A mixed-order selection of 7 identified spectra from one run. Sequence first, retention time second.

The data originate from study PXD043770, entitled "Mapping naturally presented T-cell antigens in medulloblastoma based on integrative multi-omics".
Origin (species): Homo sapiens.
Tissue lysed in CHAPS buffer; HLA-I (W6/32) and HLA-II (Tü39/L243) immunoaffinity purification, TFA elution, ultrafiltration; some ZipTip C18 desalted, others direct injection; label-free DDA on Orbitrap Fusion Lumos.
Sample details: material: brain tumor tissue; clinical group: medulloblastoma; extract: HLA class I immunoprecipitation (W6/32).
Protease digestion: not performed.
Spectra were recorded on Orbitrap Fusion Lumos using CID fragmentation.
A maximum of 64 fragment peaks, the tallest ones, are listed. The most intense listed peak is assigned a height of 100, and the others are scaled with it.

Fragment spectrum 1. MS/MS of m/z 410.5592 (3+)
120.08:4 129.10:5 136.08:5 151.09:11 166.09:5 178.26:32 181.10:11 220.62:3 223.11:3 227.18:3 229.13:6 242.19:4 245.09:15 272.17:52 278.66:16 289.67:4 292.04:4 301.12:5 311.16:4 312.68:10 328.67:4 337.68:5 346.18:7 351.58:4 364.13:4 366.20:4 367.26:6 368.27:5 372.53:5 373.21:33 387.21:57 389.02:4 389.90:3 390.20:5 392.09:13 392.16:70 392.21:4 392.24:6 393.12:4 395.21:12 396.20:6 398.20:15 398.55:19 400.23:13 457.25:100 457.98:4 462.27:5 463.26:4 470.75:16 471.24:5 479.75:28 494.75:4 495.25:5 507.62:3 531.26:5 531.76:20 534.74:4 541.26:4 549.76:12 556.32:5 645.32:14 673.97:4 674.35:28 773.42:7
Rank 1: KLYGPDVGQPR
Estimated confidence: 0.99
Marked peaks: [(272.17, "y(2) +PR"), (400.23, "y(3) +Q"), (457.25, "y(4) +G"), (229.13, "y(4) 2+"), (556.32, "y(5) +V"), (278.66, "y(5) 2+"), (494.75, "y(9) 2+"), (242.19, "b(2) +KL"), (462.27, "b(4) +YG"), (674.35, "b(6) +PD"), (337.68, "b(6) 2+"), (773.42, "b(7) +V"), (387.21, "b(7) 2+"), (479.75, "b(9) 2+ +GQ"), (220.62, "y(4)-NH3 2+"), (328.67, "b(6)-H2O 2+"), (470.75, "b(9)-H2O 2+"), (471.24, "b(9)-NH3 2+"), (136.08, "immonium Y")]
RT (min): 35.9

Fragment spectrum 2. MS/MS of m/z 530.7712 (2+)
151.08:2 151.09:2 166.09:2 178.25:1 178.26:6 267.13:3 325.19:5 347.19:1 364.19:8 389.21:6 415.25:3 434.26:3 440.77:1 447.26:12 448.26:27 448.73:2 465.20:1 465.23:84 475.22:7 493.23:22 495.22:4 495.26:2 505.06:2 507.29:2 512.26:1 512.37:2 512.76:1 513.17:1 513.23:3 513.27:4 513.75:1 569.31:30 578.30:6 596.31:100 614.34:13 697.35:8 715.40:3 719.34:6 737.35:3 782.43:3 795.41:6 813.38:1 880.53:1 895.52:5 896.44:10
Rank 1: VYSFVTPTF
Estimated confidence: 0.95
Marked peaks: [(166.09, "y(1) +F"), (267.13, "y(2) +T"), (364.19, "y(3) +P"), (465.23, "y(4) +T"), (596.31, "b(5)"), (697.35, "b(6) +T"), (578.30, "b(5)-H2O")]
Probably co-isolated: NPIPFPETF (2+, m/z 531.27): b(3) 325.19, y(4) 493.23, b(5) 569.31, y(6) 737.35, b(7) 795.41, b(8) 896.44
RT (min): 82.5

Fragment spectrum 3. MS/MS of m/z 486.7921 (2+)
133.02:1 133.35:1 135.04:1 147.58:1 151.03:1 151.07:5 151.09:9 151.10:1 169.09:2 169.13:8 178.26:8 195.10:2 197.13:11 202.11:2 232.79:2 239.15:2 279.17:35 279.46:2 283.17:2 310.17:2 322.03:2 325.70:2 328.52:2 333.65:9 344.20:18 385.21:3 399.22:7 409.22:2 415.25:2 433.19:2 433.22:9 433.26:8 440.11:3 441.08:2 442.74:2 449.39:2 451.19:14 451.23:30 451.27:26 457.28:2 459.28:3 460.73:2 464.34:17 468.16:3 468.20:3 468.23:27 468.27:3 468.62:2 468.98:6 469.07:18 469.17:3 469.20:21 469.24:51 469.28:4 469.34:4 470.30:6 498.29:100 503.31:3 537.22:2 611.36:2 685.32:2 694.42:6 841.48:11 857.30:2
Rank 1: VVDAIPVFL
Estimated confidence: 0.90
Marked peaks: [(279.17, "y(2) +FL"), (385.21, "b(4)"), (498.29, "b(5) +I"), (694.42, "b(7) +PV"), (841.48, "b(8) +F"), (457.28, "y(4)-H2O"), (470.30, "a(5)"), (344.20, "internal PVF"), (399.22, "internal VDAI")]
RT (min): 93.2

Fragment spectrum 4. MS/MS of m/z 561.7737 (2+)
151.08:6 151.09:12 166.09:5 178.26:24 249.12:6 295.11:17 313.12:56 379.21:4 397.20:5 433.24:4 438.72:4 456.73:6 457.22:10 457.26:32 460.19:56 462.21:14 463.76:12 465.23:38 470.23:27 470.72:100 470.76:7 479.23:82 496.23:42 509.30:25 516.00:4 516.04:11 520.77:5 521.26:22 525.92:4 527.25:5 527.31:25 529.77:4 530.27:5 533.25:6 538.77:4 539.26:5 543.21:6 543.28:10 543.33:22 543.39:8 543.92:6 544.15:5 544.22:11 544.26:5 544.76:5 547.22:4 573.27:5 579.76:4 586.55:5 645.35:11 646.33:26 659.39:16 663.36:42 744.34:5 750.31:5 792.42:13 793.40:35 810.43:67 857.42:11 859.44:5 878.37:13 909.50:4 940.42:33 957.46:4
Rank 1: QHIGNIFM(+15.99)F
Estimated confidence: 0.99
Marked peaks: [(166.09, "y(1) +F"), (313.12, "y(2) +M(+15.99)"), (460.19, "y(3) +F"), (573.27, "y(4) +I"), (744.34, "y(6) +GN"), (857.42, "y(7) +I"), (379.21, "b(3) +QHI"), (663.36, "b(6) +GNI"), (810.43, "b(7) +F"), (957.46, "b(8) +M(+15.99)"), (479.23, "b(8) 2+"), (249.12, "y(2)-CH4SO"), (295.11, "y(2)-H2O"), (533.25, "b(5)-NH3"), (645.35, "b(6)-H2O"), (646.33, "b(6)-NH3"), (792.42, "b(7)-H2O"), (793.40, "b(7)-NH3"), (397.20, "b(7)-NH3 2+"), (470.23, "b(8)-H2O 2+"), (470.72, "b(8)-NH3 2+"), (529.77, "precursor-CH4SO 2+")]
RT (min): 70.9

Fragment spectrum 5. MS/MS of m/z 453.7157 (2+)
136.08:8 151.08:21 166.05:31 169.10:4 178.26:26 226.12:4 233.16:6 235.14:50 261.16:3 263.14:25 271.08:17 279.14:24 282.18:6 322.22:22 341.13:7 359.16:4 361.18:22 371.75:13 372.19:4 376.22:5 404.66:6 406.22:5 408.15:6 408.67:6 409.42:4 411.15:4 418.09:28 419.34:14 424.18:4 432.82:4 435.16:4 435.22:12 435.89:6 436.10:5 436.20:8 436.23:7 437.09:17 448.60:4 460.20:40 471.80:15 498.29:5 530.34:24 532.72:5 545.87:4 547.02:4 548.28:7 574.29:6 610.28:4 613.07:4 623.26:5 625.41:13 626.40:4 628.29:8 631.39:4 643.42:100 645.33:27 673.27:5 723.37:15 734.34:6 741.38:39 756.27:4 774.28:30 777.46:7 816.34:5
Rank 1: TAADTPAIM(+15.99)
Estimated confidence: 0.99
Marked peaks: [(166.05, "y(1) +M(+15.99)"), (279.14, "y(2) +I"), (548.28, "y(5) +TPA"), (734.34, "y(7) +AD"), (359.16, "b(4)"), (460.20, "b(5) +T"), (628.29, "b(7) +PA"), (741.38, "b(8) +I"), (226.12, "b(3)-H2O"), (610.28, "b(7)-H2O"), (723.37, "b(8)-H2O"), (282.18, "internal PAI")]
RT (min): 37.3

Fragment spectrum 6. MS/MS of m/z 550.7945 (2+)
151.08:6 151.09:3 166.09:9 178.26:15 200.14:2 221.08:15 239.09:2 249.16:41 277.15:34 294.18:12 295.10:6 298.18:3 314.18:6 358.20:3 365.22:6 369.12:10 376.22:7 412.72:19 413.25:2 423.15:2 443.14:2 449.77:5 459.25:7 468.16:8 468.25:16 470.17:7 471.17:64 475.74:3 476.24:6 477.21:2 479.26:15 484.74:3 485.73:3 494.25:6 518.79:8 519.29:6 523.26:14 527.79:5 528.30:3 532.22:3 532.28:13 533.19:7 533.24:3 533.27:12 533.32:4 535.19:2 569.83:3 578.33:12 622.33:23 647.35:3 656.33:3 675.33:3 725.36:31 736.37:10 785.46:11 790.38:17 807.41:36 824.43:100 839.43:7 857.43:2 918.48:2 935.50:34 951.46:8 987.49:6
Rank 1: LYVM(+15.99)VNAKF
Estimated confidence: 0.99
Marked peaks: [(166.09, "y(1) +F"), (294.18, "y(2) +K"), (365.22, "y(3) +A"), (479.26, "y(4) +N"), (578.33, "y(5) +V"), (725.36, "y(6) +M(+15.99)"), (824.43, "y(7) +V"), (412.72, "y(7) 2+"), (987.49, "y(8) +Y"), (494.25, "y(8) 2+"), (277.15, "b(2) +LY"), (376.22, "b(3) +V"), (523.26, "b(4) +M(+15.99)"), (622.33, "b(5) +V"), (736.37, "b(6) +N"), (807.41, "b(7) +A"), (935.50, "b(8) +K"), (468.25, "b(8) 2+"), (485.73, "y(8)-NH3 2+"), (790.38, "b(7)-NH3"), (918.48, "b(8)-NH3"), (459.25, "b(8)-H2O 2+"), (249.16, "a(2)"), (518.79, "precursor-CH4SO 2+"), (200.14, "internal AK"), (314.18, "internal NAK"), (413.25, "internal VNAK")]
RT (min): 60.1

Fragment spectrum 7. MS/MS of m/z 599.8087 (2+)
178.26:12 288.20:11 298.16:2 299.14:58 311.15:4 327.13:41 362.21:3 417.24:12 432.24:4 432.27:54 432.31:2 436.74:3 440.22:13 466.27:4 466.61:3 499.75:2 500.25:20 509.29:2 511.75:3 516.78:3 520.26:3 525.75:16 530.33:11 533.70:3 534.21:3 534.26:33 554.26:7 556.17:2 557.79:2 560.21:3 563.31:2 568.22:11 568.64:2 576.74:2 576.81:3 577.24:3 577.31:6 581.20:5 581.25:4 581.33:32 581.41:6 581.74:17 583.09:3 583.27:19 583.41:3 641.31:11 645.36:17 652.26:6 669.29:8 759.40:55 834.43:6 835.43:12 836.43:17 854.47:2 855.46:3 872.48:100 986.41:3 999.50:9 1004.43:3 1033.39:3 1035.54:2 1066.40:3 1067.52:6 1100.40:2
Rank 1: YYLNDLERI
Estimated confidence: 0.99
Marked peaks: [(288.20, "y(2) +RI"), (417.24, "y(3) +E"), (530.33, "y(4) +L"), (645.36, "y(5) +D"), (759.40, "y(6) +N"), (872.48, "y(7) +L"), (436.74, "y(7) 2+"), (1035.54, "y(8) +Y"), (327.13, "b(2) +YY"), (440.22, "b(3) +L"), (554.26, "b(4) +N"), (669.29, "b(5) +D"), (1067.52, "b(8) +LER"), (534.26, "b(8) 2+"), (854.47, "y(7)-H2O"), (855.46, "y(7)-NH3"), (652.26, "b(5)-NH3"), (525.75, "b(8)-NH3 2+"), (299.14, "a(2)")]
RT (min): 68.3